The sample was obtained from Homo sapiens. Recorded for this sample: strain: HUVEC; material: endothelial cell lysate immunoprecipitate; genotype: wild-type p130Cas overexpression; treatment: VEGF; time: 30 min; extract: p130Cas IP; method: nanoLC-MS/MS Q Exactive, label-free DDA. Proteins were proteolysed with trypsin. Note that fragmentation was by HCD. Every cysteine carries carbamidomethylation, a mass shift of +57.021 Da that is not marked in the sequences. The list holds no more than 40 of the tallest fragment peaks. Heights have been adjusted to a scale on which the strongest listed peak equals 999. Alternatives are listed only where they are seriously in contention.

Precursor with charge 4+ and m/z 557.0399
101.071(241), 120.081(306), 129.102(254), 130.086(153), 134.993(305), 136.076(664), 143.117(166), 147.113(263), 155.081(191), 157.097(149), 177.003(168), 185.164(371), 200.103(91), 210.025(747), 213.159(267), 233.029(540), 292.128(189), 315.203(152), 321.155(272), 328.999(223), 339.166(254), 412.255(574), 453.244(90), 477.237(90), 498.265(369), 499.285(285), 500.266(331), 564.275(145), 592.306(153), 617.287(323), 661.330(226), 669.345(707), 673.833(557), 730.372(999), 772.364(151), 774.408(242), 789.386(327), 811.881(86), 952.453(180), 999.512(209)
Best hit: AQQGLYQVPGPSPQFQSPPAK 0.99
Formula: C101H153N27O30; Calculated mass: 2224.1277 Da; Error: +1.3 ppm; Intensity explained: 54%; Protein: Breast cancer anti-estrogen resistance protein 1 (BCAR1, P56945); Location: 123-143; Organism: Homo sapiens; Order not shown by the fragments: A1-Q2, Q3-L5, P9-G10, P11-S12, P13-Q14, F15-Q16, P19-A20
Matched peaks:
  101.071 imm Q
  120.081 imm F
  129.102 y1-H2O
  130.086 y1-NH3
  136.076 imm Y
  147.113 y1
  155.081 PG internal
  200.103 b2
  292.128 YQ internal
  315.203 y3
  339.166 PGPS internal
  412.255 y4
  498.265 b5
  499.285 y5
  500.266 y9^2
  564.275 PGPSPQ internal
  592.306 y11^2
  661.330 b6
  669.345 y13^2
  772.364 b7-NH3
  774.408 y7
  789.386 b7
  999.512 y9